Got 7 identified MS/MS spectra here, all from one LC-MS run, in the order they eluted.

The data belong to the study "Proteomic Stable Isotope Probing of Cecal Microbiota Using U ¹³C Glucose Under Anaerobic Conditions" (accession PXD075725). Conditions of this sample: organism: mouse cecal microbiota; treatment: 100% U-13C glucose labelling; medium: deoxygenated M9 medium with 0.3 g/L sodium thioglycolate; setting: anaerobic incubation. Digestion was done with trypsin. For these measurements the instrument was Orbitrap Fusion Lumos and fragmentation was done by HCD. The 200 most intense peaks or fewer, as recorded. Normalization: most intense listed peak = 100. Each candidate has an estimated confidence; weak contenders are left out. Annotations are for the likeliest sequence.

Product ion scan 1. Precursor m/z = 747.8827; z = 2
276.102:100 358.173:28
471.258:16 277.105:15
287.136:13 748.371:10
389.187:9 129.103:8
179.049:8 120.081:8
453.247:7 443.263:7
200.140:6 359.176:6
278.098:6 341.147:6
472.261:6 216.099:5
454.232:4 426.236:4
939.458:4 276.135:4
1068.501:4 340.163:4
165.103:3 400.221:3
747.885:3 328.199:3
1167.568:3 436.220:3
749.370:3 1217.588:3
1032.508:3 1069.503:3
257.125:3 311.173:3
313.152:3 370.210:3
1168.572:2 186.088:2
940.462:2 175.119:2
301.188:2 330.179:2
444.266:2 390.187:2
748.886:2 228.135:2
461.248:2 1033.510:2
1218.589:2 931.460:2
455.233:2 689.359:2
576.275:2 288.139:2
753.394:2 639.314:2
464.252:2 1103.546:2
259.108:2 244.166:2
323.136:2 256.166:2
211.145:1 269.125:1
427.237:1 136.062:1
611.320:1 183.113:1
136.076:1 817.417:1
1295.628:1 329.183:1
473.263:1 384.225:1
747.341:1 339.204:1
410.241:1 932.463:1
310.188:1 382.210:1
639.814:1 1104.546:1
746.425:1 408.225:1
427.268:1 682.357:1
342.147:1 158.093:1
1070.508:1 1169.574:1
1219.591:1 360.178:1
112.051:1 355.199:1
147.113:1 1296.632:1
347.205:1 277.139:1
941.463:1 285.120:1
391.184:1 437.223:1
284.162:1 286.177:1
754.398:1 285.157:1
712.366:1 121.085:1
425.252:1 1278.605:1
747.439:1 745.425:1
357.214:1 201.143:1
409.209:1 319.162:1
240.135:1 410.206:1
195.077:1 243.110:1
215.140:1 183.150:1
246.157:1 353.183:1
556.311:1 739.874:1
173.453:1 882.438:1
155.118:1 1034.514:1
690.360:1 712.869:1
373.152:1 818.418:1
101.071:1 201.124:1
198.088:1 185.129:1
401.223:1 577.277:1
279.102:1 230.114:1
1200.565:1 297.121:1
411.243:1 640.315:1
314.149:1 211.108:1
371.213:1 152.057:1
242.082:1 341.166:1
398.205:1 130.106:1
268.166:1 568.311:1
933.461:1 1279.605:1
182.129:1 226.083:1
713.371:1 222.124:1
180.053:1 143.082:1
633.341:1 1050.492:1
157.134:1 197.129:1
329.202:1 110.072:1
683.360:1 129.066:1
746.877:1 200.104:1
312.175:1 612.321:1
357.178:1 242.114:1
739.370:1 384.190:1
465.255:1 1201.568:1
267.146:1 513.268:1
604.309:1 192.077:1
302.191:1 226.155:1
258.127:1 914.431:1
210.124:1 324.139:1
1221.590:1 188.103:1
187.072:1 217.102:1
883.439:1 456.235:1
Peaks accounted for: 147.113 is y1 +K; 244.166 is y2 +P; 301.188 is y3 +G; 464.252 is y4 +Y; 611.320 is y5 +F; 682.357 is y6 +A; 753.394 is y7 +A; 882.438 is y8 +E; 939.458 is y9 +G; 1068.501 is y10 +E; 1167.568 is y11 +V; 1295.628 is y12 +Q; 712.366 is y13++ +K; 200.140 is b2 +AK; 328.199 is b3 +Q; 427.268 is b4 +V; 556.311 is b5 +E; 129.103 is y1-H2O; 226.155 is y2-H2O; 284.162 is y3-NH3; 1050.492 is y10-H2O; 1278.605 is y12-NH3; 639.314 is y12-H2O++; 182.129 is b2-H2O; 183.113 is b2-NH3; 310.188 is b3-H2O; 311.173 is b3-NH3; 410.241 is b4-NH3; 398.205 is b8-H2O++; 739.370 is precursor-NH3++; 747.885 is precursor++; 101.071 is imm Q; 120.081 is imm F; 136.076 is imm Y; 121.085 is imm F iso1; 130.106 is y1-H2O iso1; 201.143 is b2 iso1; 302.191 is y3 iso1; 312.175 is b3-NH3 iso1; 329.202 is b3 iso1; 411.243 is b4-NH3 iso1; 465.255 is y4 iso1; 612.321 is y5 iso1; 639.814 is y12-H2O++ iso1; 640.315 is y12-H2O++ iso2; 683.360 is y6 iso1; 712.869 is y13++ iso1; 713.371 is y13++ iso2; 739.874 is precursor-NH3++ iso1; 754.398 is y7 iso1; 883.439 is y8 iso1; 940.462 is y9 iso1; 941.463 is y9 iso2; 1069.503 is y10 iso1; 1070.508 is y10 iso2; 1168.572 is y11 iso1; 1169.574 is y11 iso2; 1279.605 is y12-NH3 iso1; 1296.632 is y12 iso1
Interpretation: AKQVEGEAAFYGPK
Probability correct: 0.90
Mods: none
Matched intensity: 19%
Residues the ladder does not order: none

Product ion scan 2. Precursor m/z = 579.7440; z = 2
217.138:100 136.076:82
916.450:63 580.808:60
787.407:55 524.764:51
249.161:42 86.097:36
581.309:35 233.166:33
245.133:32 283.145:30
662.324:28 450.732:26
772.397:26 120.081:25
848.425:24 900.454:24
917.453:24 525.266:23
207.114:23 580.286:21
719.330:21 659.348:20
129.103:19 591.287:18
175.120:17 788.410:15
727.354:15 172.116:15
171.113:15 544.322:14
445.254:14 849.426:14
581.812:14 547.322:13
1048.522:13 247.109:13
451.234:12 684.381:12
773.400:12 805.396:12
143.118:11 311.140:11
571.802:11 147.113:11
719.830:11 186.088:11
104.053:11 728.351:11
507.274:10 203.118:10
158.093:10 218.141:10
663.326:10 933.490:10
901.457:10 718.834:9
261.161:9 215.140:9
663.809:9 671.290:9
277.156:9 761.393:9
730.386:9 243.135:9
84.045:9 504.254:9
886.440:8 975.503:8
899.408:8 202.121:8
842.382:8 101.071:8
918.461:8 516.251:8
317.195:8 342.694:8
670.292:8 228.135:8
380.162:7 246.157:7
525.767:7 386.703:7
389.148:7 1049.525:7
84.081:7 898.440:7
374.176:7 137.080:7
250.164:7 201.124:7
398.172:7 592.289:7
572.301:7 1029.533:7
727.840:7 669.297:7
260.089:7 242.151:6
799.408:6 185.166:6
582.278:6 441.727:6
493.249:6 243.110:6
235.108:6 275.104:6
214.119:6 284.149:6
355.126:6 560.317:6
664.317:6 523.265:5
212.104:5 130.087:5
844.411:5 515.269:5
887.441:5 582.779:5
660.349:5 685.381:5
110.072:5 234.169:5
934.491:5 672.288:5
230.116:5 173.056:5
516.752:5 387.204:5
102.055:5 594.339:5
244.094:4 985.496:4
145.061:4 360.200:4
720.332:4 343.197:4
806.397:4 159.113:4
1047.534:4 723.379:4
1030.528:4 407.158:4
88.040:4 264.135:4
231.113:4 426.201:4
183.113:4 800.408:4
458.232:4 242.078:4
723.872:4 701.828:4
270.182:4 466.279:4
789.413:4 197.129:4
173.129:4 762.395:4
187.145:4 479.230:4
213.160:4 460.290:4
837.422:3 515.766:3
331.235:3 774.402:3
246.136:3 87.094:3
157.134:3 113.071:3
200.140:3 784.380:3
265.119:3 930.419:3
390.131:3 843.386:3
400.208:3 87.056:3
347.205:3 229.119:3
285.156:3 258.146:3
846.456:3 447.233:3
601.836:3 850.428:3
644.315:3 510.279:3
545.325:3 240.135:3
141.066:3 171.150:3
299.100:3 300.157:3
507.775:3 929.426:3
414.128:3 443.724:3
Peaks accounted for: 175.120 is y1 +R; 246.157 is y2 +A; 360.200 is y3 +N; 523.265 is y4 +Y; 727.354 is y6 +FG; 842.382 is y7 +D; 899.408 is y8 +G; 173.056 is b2 +DG; 260.089 is b3 +S; 158.093 is y1-NH3; 242.078 is b3-H2O; 299.100 is b4-H2O; 414.128 is b5-H2O; 88.040 is a1; 145.061 is a2; 87.056 is imm N; 120.081 is imm F; 136.076 is imm Y; 137.080 is imm Y iso1; 728.351 is y6 iso1; 843.386 is y7 iso1
Interpretation: DGSGDFGYNAR
Probability correct: 0.90
Mods: none
Matched intensity: 11%
Residues the ladder does not order: D1-G2, F6-G7
Looks chimeric with: YFSVASGGGTGR, charge 2, m/z 579.78; its peaks: 311.140 is b2; 398.172 is b3; 447.233 is y5; 504.254 is y6; 591.287 is y7; 662.324 is y8; 761.393 is y9; 848.425 is y10

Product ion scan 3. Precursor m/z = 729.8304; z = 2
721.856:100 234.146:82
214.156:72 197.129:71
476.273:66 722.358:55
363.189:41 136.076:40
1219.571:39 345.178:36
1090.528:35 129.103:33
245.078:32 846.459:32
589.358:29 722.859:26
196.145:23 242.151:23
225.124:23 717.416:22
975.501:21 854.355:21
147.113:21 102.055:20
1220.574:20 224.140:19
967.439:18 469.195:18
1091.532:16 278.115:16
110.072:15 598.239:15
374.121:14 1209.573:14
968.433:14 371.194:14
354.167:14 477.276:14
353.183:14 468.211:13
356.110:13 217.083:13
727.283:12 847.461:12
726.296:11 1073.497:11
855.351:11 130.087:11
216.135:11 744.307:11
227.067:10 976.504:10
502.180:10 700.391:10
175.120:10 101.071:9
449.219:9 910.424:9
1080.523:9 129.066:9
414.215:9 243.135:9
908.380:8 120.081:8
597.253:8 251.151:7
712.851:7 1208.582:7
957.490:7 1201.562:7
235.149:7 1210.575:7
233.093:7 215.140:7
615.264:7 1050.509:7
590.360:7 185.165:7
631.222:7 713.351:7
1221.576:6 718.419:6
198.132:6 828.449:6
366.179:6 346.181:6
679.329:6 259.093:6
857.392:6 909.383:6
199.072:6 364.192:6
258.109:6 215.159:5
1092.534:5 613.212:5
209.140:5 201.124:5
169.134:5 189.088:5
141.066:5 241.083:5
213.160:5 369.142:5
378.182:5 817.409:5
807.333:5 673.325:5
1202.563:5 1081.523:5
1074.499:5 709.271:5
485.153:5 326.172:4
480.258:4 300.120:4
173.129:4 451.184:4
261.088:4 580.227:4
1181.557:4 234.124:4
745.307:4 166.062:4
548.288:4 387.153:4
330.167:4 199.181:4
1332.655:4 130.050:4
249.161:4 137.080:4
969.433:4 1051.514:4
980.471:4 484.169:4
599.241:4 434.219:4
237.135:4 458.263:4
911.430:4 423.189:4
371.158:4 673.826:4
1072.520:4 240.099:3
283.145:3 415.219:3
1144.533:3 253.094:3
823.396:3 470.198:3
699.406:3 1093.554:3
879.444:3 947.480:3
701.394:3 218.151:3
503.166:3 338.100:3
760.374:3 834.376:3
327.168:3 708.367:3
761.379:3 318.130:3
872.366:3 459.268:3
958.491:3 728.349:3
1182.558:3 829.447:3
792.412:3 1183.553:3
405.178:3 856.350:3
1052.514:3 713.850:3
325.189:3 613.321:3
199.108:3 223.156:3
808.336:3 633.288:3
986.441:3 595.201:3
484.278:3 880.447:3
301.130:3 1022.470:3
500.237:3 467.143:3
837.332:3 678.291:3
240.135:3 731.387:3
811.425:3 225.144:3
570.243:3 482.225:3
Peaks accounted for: 147.113 is y1 +K; 218.151 is y2 +A; 378.182 is y3 +C[+57.0215]; 449.219 is y4 +A; 548.288 is y5 +V; 679.329 is y6 +M; 792.412 is y7 +L; 879.444 is y8 +S; 1050.509 is y10 +GN; 1181.557 is y11 +M; 278.115 is b2 +YN; 580.227 is b5 +MGN; 129.103 is y1-H2O; 130.087 is y1-NH3; 201.124 is y2-NH3; 261.088 is b2-NH3; 136.076 is imm Y; 137.080 is imm Y iso1; 880.447 is y8 iso1; 1051.514 is y10 iso1; 1052.514 is y10 iso2; 1182.558 is y11 iso1; 1183.553 is y11 iso2
Interpretation: YNMGNSLMVAC[+57.0215]AK
Probability correct: 0.90
Mods: carbamidomethylation on C11
Matched intensity: 10%
Residues the ladder does not order: Y1-N2, G4-N5

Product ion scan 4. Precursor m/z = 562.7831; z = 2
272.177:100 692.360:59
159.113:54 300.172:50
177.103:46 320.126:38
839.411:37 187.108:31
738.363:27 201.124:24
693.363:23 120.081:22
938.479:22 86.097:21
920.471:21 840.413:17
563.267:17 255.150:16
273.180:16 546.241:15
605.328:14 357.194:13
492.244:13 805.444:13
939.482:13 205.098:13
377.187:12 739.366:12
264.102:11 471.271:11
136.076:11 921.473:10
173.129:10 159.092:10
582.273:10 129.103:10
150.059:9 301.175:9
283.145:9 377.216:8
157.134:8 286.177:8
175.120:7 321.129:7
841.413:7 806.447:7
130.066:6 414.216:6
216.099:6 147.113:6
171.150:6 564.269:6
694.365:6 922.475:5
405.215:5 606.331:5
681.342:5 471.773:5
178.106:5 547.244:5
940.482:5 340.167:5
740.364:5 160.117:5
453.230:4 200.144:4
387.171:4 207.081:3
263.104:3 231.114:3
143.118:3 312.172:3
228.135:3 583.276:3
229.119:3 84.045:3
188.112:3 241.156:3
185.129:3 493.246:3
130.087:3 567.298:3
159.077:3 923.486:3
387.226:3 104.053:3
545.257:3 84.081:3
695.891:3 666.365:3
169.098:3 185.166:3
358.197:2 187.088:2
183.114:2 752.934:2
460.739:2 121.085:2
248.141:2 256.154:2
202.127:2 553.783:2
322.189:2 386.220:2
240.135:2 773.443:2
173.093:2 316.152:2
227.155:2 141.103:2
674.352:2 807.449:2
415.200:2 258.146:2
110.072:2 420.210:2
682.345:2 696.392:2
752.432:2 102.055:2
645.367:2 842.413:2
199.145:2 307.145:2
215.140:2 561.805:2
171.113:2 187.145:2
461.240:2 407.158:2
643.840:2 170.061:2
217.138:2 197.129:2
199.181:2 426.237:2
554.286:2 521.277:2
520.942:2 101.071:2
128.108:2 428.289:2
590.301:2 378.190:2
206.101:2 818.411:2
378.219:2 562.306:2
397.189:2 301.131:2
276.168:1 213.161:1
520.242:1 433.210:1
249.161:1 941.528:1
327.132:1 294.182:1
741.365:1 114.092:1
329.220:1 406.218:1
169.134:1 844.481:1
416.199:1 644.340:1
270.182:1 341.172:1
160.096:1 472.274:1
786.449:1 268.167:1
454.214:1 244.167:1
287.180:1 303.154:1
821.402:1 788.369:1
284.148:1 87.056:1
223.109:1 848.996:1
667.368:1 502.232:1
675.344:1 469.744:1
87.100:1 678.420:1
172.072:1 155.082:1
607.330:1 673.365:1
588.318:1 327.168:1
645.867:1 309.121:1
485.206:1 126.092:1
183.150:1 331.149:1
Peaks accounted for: 175.120 is y1 +R; 276.168 is y2 +T; 377.216 is y3 +T; 492.244 is y4 +D; 605.328 is y5 +L; 692.360 is y6 +S; 805.444 is y7 +I; 920.471 is y8 +D; 460.739 is y8++; 205.098 is b2 +GF; 320.126 is b3 +D; 433.210 is b4 +I; 520.242 is b5 +S; 674.352 is y6-H2O; 187.088 is b2-H2O; 415.200 is b4-H2O; 502.232 is b5-H2O; 177.103 is a2; 405.215 is a4; 553.783 is precursor-H2O++; 316.152 is int DIS; 86.097 is imm L/I; 120.081 is imm F; 87.100 is imm L/I iso1; 121.085 is imm F iso1; 178.106 is a2 iso1; 206.101 is b2 iso1; 321.129 is b3 iso1; 378.219 is y3 iso1; 406.218 is a4 iso1; 461.240 is y8++ iso1; 493.246 is y4 iso1; 554.286 is precursor-H2O++ iso1; 606.331 is y5 iso1; 607.330 is y5 iso2; 693.363 is y6 iso1; 694.365 is y6 iso2; 806.447 is y7 iso1; 807.449 is y7 iso2; 921.473 is y8 iso1; 922.475 is y8 iso2; 923.486 is y8 iso3
Interpretation: GFDISLDTTR
Probability correct: 0.99
Mods: none
Matched intensity: 30%
Residues the ladder does not order: G1-F2
Looks chimeric with: SVVTGVEMFR, charge 2, m/z 562.79; its peaks: 187.108 is b2; 286.177 is b3; 322.189 is y2; 387.226 is b4; 453.230 is y3; 582.273 is y4; 681.342 is y5; 738.363 is y6; 839.411 is y7; 938.479 is y8

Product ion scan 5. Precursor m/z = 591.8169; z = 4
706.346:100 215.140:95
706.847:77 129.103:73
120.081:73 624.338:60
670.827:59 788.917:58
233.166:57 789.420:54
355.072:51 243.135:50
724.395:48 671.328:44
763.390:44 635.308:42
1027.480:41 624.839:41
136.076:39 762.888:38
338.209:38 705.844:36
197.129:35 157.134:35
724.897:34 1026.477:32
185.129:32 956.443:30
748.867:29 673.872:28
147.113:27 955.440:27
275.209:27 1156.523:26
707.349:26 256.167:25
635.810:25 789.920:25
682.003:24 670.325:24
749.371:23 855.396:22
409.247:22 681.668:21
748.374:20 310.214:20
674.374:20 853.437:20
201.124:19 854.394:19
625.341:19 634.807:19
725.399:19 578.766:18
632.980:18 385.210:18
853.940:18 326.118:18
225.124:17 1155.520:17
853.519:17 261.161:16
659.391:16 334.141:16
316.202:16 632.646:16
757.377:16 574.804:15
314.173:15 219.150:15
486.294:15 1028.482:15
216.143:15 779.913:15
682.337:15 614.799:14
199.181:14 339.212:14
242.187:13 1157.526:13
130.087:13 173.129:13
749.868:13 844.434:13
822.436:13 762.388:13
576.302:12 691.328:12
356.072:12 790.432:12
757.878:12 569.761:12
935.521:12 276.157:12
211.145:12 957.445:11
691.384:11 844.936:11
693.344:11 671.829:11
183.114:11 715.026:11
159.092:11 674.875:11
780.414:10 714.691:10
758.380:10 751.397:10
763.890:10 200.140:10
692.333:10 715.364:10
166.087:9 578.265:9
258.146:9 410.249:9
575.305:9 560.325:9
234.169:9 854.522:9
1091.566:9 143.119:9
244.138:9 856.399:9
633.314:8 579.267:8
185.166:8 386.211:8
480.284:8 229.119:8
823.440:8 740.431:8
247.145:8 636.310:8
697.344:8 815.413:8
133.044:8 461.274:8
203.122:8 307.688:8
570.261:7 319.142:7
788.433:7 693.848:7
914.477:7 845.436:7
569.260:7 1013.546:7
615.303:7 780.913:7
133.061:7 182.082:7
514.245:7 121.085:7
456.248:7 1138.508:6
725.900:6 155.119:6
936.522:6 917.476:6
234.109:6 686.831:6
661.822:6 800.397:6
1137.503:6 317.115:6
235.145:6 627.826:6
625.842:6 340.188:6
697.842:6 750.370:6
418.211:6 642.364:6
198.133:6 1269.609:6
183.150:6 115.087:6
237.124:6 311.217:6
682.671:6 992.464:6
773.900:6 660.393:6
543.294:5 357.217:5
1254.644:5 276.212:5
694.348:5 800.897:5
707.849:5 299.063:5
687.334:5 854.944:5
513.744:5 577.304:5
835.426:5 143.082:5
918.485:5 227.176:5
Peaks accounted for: 147.113 is y1 +K; 276.157 is y2 +E; 486.294 is y4 +PL; 574.804 is y9++; 624.338 is y10++ +V; 673.872 is y11++ +V; 724.395 is y12++ +T; 788.917 is y13++ +E; 853.437 is y14++ +E; 242.187 is b2 +LK; 560.325 is b5 +FGN; 659.391 is b6 +V; 788.433 is b7 +E; 917.476 is b8 +E; 129.103 is y1-H2O; 130.087 is y1-NH3; 258.146 is y2-H2O; 779.913 is y13-H2O++; 844.434 is y14-H2O++; 543.294 is b5-NH3; 642.364 is b6-NH3; 120.081 is imm F; 121.085 is imm F iso1; 575.305 is y9++ iso1; 624.839 is y10++ iso1; 625.341 is y10++ iso2; 625.842 is y10++ iso3; 660.393 is b6 iso1; 674.374 is y11++ iso1; 674.875 is y11++ iso2; 724.897 is y12++ iso1; 725.399 is y12++ iso2; 725.900 is y12++ iso3; 780.414 is y13-H2O++ iso1; 780.913 is y13-H2O++ iso2; 789.420 is y13++ iso1; 789.920 is y13++ iso2; 844.936 is y14-H2O++ iso1; 845.436 is y14-H2O++ iso2; 853.940 is y14++ iso1; 918.485 is b8 iso1
Interpretation: LKFGNVEETVVTREEFPLEK
Probability correct: 0.99
Mods: none
Matched intensity: 25%
Residues the ladder does not order: L1-K2, F3-N5, T12-F16, P17-L18

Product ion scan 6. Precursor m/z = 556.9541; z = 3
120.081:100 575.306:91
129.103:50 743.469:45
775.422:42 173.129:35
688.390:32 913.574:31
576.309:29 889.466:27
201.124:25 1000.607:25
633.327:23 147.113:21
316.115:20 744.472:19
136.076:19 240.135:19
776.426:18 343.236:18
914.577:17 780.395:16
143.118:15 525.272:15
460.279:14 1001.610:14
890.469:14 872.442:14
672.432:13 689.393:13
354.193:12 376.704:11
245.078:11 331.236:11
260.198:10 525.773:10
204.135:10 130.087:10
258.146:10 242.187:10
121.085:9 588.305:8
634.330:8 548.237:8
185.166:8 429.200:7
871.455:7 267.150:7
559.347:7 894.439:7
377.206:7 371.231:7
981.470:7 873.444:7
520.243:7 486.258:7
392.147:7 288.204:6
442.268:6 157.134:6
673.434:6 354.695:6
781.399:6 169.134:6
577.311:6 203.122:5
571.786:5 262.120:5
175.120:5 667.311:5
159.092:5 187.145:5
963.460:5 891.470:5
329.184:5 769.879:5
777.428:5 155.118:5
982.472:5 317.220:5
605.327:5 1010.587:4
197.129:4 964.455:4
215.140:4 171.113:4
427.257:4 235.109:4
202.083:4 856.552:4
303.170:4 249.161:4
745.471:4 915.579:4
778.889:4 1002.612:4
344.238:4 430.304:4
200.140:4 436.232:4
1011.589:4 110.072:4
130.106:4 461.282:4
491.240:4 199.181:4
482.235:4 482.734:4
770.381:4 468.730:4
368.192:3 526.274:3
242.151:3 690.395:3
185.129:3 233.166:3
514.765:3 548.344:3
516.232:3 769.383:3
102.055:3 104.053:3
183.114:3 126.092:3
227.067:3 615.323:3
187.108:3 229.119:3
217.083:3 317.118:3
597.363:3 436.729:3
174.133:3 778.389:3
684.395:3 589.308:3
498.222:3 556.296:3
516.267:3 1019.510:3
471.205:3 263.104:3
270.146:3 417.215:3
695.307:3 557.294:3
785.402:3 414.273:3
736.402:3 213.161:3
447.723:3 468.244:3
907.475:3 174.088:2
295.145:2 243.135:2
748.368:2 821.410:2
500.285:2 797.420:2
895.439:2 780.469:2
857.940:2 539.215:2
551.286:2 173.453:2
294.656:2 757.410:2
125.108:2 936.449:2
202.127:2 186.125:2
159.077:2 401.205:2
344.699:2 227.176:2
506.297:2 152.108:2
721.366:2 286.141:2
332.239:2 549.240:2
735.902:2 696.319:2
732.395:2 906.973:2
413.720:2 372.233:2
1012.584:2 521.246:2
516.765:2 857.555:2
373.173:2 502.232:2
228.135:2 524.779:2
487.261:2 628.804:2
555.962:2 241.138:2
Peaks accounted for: 147.113 is y1 +K; 260.198 is y2 +I; 331.236 is y3 +A; 460.279 is y4 +E; 575.306 is y5 +D; 688.390 is y6 +I; 344.699 is y6++; 775.422 is y7 +S; 889.466 is y8 +N; 778.389 is y13++; 242.187 is b2 +IK; 371.231 is b3 +E; 486.258 is b4 +D; 633.327 is b5 +F; 780.395 is b6 +F; 894.439 is b7 +N; 447.723 is b7++; 981.470 is b8 +S; 491.240 is b8++; 129.103 is y1-H2O; 130.087 is y1-NH3; 442.268 is y4-H2O; 757.410 is y7-H2O; 871.455 is y8-H2O; 872.442 is y8-NH3; 436.232 is y8-H2O++; 1019.510 is y9-NH3; 769.383 is y13-H2O++; 769.879 is y13-NH3++; 468.244 is b4-H2O; 963.460 is b8-H2O; 482.235 is b8-H2O++; 343.236 is a3; 605.327 is a5; 551.286 is precursor-NH3+++; 157.134 is int AI-CO; 173.129 is int SI-CO; 174.088 is int NS-CO; 183.114 is int SI-H2O; 185.129 is int AI; 201.124 is int SI; 202.083 is int NS; 217.083 is int ED-CO; 227.067 is int ED-H2O; 229.119 is int ID; 235.109 is int DF-CO; 240.135 is int KE-H2O; 245.078 is int ED; 258.146 is int KE; 262.120 is int FN; 263.104 is int DF; 267.150 is int FF-CO; 295.145 is int FF; 316.115 is int DEA; 373.173 is int KED; 392.147 is int EDF; 429.200 is int IDEA; 520.243 is int KEDF; 539.215 is int EDFF; 102.055 is imm E; 120.081 is imm F; 121.085 is imm F iso1; 130.106 is y1-H2O iso1; 174.133 is int SI-CO iso1; 202.127 is int SI iso1; 241.138 is int KE-H2O iso1; 317.118 is int DEA iso1; 332.239 is y3 iso1; 344.238 is a3 iso1; 372.233 is b3 iso1; 436.729 is y8-H2O++ iso1; 461.282 is y4 iso1; 482.734 is b8-H2O++ iso1; 487.261 is b4 iso1; 521.246 is int KEDF iso1; 576.309 is y5 iso1; 577.311 is y5 iso2; 634.330 is b5 iso1; 689.393 is y6 iso1; 690.395 is y6 iso2; 770.381 is y13-NH3++ iso1; 776.426 is y7 iso1; 777.428 is y7 iso2; 778.889 is y13++ iso1; 781.399 is b6 iso1; 873.444 is y8-NH3 iso1; 890.469 is y8 iso1; 891.470 is y8 iso2; 895.439 is b7 iso1; 964.455 is b8-H2O iso1; 982.472 is b8 iso1
Interpretation: IKEDFFNSIDEAIK
Probability correct: 0.99
Mods: none
Matched intensity: 62%
Residues the ladder does not order: none

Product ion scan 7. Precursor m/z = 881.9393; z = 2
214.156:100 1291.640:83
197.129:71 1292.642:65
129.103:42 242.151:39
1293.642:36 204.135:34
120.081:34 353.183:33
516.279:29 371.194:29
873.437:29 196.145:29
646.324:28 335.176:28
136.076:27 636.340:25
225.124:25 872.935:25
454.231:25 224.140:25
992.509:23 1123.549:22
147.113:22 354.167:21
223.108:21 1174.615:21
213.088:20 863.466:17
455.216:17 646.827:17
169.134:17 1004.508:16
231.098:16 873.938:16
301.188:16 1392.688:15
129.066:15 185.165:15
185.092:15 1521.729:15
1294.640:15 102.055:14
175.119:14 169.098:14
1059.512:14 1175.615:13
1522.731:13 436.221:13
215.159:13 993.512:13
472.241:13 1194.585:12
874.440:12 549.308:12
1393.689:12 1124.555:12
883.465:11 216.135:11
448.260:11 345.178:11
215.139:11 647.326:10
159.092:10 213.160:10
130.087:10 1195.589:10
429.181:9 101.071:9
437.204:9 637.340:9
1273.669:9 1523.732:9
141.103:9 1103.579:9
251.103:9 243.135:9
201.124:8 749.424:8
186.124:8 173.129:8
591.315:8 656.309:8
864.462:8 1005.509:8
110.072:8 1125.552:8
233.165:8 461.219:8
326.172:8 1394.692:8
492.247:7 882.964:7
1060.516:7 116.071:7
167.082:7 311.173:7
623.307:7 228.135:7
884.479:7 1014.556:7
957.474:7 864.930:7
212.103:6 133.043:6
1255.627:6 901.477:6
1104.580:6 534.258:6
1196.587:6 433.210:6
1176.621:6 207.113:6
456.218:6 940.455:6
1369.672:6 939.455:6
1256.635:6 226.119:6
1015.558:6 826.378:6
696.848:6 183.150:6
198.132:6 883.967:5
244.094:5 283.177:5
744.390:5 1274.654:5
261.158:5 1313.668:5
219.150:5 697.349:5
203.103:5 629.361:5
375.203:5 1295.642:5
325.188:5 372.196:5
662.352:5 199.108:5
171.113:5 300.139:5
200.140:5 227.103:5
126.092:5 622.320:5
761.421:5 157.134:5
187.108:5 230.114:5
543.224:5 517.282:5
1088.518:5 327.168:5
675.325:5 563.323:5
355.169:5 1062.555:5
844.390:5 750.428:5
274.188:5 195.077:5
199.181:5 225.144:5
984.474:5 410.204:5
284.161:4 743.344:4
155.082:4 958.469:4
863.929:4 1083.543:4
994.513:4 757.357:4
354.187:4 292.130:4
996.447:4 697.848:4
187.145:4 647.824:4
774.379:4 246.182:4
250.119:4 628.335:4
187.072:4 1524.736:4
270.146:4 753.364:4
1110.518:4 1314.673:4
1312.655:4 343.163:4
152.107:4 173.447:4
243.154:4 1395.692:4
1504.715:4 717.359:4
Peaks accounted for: 147.113 is y1 +K; 204.135 is y2 +G; 335.176 is y3 +M; 448.260 is y4 +L; 549.308 is y5 +T; 636.340 is y6 +S; 749.424 is y7 +L; 863.466 is y8 +N; 992.509 is y9 +E; 1123.549 is y10 +M; 1194.585 is y11 +A; 1291.640 is y12 +P; 646.324 is y12++; 1392.688 is y13 +T; 696.848 is y13++; 1521.729 is y14 +E; 242.151 is b2 +QI; 371.194 is b3 +E; 472.241 is b4 +T; 129.103 is y1-H2O; 130.087 is y1-NH3; 186.124 is y2-H2O; 187.108 is y2-NH3; 1504.715 is y14-NH3; 224.140 is b2-H2O; 225.124 is b2-NH3; 353.183 is b3-H2O; 354.167 is b3-NH3; 454.231 is b4-H2O; 455.216 is b4-NH3; 622.320 is b6-H2O; 623.307 is b6-NH3; 753.364 is b7-H2O; 996.447 is b9-H2O; 1110.518 is b10-NH3; 101.071 is a1; 214.156 is a2; 872.935 is precursor-H2O++; 141.103 is int PA-CO; 169.098 is int PA; 171.113 is int TP-CO; 173.129 is int LS-CO; 187.145 is int TL-CO; 197.129 is int TL-H2O; 199.108 is int TP; 200.140 is int NL-CO; 201.124 is int LS; 203.103 is int ET-CO; 213.088 is int ET-H2O; 215.139 is int TL; 228.135 is int NL; 231.098 is int ET; 243.135 is int IE; 244.094 is int EN; 270.146 is int TPA; 300.139 is int PAM; 429.181 is int PAME; 433.210 is int STLM; 543.224 is int PAMEN; 656.309 is int PAMENL; 102.055 is imm E; 198.132 is int TL-H2O iso1; 215.159 is a2 iso1; 225.144 is b2-H2O iso1; 243.154 is b2 iso1; 354.187 is b3-H2O iso1; 355.169 is b3-NH3 iso1; 372.196 is b3 iso1; 456.218 is b4-NH3 iso1; 637.340 is y6 iso1; 646.827 is y12++ iso1; 647.326 is y12++ iso2; 647.824 is y12++ iso3; 697.349 is y13++ iso1; 697.848 is y13++ iso2; 750.428 is y7 iso1; 864.462 is y8 iso1; 873.437 is precursor-H2O++ iso1; 873.938 is precursor-H2O++ iso2; 874.440 is precursor-H2O++ iso3; 993.512 is y9 iso1; 994.513 is y9 iso2; 1124.555 is y10 iso1; 1125.552 is y10 iso2; 1195.589 is y11 iso1; 1196.587 is y11 iso2; 1292.642 is y12 iso1; 1293.642 is y12 iso2; 1294.640 is y12 iso3; 1393.689 is y13 iso1; 1394.692 is y13 iso2; 1395.692 is y13 iso3; 1522.731 is y14 iso1; 1523.732 is y14 iso2; 1524.736 is y14 iso3
Interpretation: QIETPAMENLSTLMGK
Probability correct: 0.99
Mods: none
Matched intensity: 64%
Residues the ladder does not order: Q1-I2
Looks chimeric with: FVQQVDVLDC[+57.0215]LGC[+57.0215]GNC[+57.0215]VDVC[+57.0215]PGK, charge 3, m/z 880.40; its peaks: 301.188 is y3; 375.203 is b3; 461.219 is y4; 717.359 is b6; 774.379 is y7